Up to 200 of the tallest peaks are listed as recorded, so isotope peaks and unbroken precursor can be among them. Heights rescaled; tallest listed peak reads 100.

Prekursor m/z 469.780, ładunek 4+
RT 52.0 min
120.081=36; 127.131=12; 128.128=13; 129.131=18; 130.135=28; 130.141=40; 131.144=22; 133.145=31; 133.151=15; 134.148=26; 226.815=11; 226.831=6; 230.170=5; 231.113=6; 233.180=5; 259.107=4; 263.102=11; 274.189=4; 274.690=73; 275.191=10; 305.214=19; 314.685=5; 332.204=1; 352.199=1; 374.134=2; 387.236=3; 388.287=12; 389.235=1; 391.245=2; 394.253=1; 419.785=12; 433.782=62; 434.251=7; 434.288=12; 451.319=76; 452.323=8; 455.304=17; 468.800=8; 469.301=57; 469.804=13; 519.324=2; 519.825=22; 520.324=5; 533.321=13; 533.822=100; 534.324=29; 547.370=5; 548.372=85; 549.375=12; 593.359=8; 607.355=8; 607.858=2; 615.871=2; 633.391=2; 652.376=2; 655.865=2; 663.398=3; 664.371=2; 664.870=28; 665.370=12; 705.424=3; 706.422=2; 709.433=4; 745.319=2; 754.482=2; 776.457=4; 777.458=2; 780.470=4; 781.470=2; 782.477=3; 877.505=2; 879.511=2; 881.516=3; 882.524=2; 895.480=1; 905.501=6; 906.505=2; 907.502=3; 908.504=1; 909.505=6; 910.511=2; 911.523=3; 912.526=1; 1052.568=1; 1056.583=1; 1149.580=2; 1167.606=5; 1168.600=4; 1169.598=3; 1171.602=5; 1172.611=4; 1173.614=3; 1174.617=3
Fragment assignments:
ion	m/z
imm. F	120.081
reporter	127.131
reporter	128.128
reporter	129.131
reporter	130.135
reporter	130.141
reporter	131.144
reporter	133.145
reporter	133.151
reporter	134.148
int. FD	263.102
y2^2	274.690
y2^2 M+1	275.191
tag ion	305.214
y3^2	332.204
b2^2	433.782
b2^2 M+1	434.288
y1	451.319
y1 M+1	452.323
b4^2	533.822
b4^2 M+1	534.324
y2	548.372
y2 M+1	549.375
b5^2	607.355
b5^2 M+1	607.858
int. K(tmtpro)AE	633.391
b6-18^2	655.865
y3	663.398
b6^2	664.870
b6^2 M+1	665.370
Assignment: (tmtpro)-EK(tmtpro)AEFDPK(tmtpro)
Certainty: 0.99
Modified residues: a TMTpro tag on the N-terminus, a TMTpro tag on K2 and a TMTpro tag on K8
Elemental formula: C67[13C]21H141N13[15N]6O24
Theoretical neutral mass: 1875.0923 Da
Share of listed intensity explained: 70%
Backbone bonds with an ion: 5 of 7
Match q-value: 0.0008
Taxon: Bdellovibrio bacteriovorus
Observed mass: 1875.091 Da
Order not fixed by the main ion series: E1-K2, A3-E4

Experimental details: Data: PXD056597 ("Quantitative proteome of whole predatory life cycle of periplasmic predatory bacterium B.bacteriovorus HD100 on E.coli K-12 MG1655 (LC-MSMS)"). organism=Bdellovibrio bacteriovorus HD100. The sample: strain: HD100 and K-12 MG1655; material: cell pellet; genotype: wild type; medium: Ca/HEPES buffer. Protein digestion was performed with trypsin. For these measurements the instrument was Orbitrap Fusion Lumos.